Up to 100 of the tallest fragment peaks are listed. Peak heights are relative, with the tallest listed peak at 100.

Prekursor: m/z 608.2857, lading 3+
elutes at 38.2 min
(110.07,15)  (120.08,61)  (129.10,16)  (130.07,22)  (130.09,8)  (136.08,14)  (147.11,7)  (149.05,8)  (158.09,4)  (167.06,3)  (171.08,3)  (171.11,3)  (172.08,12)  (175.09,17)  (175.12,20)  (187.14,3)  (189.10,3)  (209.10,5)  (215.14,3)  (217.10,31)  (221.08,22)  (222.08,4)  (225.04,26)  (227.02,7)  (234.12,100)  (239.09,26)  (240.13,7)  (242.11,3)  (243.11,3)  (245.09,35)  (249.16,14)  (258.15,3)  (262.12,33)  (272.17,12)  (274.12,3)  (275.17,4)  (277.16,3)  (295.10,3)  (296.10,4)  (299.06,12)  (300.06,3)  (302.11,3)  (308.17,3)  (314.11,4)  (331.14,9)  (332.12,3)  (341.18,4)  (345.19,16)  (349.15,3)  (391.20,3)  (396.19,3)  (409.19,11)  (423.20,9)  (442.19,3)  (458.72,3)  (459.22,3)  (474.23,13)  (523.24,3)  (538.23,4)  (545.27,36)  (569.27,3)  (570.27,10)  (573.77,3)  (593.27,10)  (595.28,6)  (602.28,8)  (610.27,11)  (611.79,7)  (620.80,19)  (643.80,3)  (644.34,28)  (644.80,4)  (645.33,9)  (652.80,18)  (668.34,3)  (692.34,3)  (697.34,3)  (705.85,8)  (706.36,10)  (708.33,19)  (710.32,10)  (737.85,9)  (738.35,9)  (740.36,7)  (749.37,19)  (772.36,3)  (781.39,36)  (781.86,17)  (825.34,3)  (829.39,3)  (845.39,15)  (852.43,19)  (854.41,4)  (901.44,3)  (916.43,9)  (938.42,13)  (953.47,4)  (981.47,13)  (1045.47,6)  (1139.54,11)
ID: NFSGLTGTEAHVAESM[Oxidation]R
Reliability: confident, 99%
Molecular formula: C75H119N23O28S
Error: +2.0 ppm
Cleavages seen: 13 of 16
Precursor neutral mass: 1821.835 Da
Stretches of unproven order: G4-L5, V12-A13, S15-M16
Peak identities: 175.12 (y1) | 409.19 (y3) | 538.23 (y4) | 708.33 (y6) | 845.39 (y7) | 423.20 (y7^2+) | 916.43 (y8) | 458.72 (y8^2+) | 1045.47 (y9) | 523.24 (y9^2+) | 573.77 (y10^2+) | 602.28 (y11^2+) | 652.80 (y12^2+) | 737.85 (y14^2+) | 570.27 (y16^3+) | 262.12 (b2) | 349.15 (b3) | 158.09 (y1-NH3) | 345.19 (y3-CH4SO) | 474.23 (y4-CH4SO) | 545.27 (y5-CH4SO) | 644.34 (y6-CH4SO) | 391.20 (y7-CH4SO^2+) | 852.43 (y8-CH4SO) | 981.47 (y9-CH4SO) | 1139.54 (y11-CH4SO) | 593.27 (y11-H2O^2+) | 620.80 (y12-CH4SO^2+) | 643.80 (y12-H2O^2+) | 705.85 (y14-CH4SO^2+) | 772.36 (y15-H2O^2+) | 245.09 (b2-NH3) | 331.14 (b3-H2O) | 332.12 (b3-NH3) | 234.12 (a2) | 240.13 (int. SGL-H2O) | 258.15 (int. SGL) | 308.17 (int. AHV) | 110.07 (imm(H)) | 120.08 (imm(F)) | 706.36 (y14-CH4SO^2+ isotope) | 738.35 (y14^2+ isotope)

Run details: This one is from Homo sapiens. Digested with trypsin. The fragments were produced by HCD.